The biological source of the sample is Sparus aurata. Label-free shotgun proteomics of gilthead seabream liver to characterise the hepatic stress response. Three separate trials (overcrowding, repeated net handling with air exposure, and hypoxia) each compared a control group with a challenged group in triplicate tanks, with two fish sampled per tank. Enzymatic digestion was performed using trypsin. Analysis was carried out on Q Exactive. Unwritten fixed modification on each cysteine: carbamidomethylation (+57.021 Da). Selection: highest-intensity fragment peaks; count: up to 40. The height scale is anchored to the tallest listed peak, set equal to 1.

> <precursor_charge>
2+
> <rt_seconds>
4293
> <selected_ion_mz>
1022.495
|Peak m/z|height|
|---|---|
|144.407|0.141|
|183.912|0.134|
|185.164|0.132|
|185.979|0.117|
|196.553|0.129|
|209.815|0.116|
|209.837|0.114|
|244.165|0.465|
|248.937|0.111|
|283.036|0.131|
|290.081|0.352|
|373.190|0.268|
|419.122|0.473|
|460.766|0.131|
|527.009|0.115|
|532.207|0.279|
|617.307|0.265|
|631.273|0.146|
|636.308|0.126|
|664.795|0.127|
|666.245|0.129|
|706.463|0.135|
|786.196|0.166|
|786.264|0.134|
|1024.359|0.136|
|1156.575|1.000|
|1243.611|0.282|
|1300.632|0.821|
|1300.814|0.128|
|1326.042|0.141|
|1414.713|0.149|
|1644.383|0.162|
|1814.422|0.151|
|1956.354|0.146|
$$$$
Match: IVCEELGSPANSAVNCVPK, highly likely
Chemical formula: C85H142N24O30S2; Theoretical neutral mass: 2042.9765 Da; Intensity explained: 59%; Cleavages seen: 7 of 18; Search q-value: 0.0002; Order taken from the database: I1-C3, P9-V14, N15-V17, P18-K19
Fragment annotation: 244.17 y2+, 617.31 y5+, 1156.58 y11+, 1243.61 y12+, 1300.63 y13+, 373.19 b3+, 631.27 b5+, 185.16 a2+, 290.08 CE internal, 419.12 CEE internal, 532.21 CEEL internal